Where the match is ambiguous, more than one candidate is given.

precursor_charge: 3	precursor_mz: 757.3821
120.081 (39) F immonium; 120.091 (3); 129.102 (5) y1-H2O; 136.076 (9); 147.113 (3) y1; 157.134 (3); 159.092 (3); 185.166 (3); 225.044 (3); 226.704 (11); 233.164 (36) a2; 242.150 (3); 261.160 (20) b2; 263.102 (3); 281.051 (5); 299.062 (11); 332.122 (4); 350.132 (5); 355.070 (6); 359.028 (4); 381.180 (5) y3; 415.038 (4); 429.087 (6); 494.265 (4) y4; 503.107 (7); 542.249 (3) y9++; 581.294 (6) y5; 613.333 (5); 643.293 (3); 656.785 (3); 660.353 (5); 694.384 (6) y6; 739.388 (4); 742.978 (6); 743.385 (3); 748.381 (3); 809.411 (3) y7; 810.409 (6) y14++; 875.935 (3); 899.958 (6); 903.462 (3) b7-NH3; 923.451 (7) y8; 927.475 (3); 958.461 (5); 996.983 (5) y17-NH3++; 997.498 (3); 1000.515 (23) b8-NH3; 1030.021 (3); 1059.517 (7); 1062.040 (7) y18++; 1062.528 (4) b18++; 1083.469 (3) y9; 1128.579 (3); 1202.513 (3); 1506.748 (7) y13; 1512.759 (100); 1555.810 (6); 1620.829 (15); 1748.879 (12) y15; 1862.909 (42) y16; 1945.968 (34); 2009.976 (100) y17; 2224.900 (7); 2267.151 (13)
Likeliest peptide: FLFNELRPAVC[Carbamidomethyl]NDLSIM[Oxidation]SK, 99%
Theoretical neutral mass: 2269.1235 Da
Precursor mass error: +0.4 ppm
Bond coverage: 14 of 18
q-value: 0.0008
Precursor neutral mass: 2269.124 Da

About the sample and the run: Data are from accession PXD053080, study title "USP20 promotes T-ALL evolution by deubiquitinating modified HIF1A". The material is from Homo sapiens. Sample details: material: cell lysate immunoprecipitate; genotype: USP20-Flag overexpression; treatment: anti-Flag (USP20-Flag) pull-down. Protein digestion was performed with trypsin. Analysis was carried out on Orbitrap Exploris 480. Fragments with a clear isotope pattern were recalculated as singly charged ions.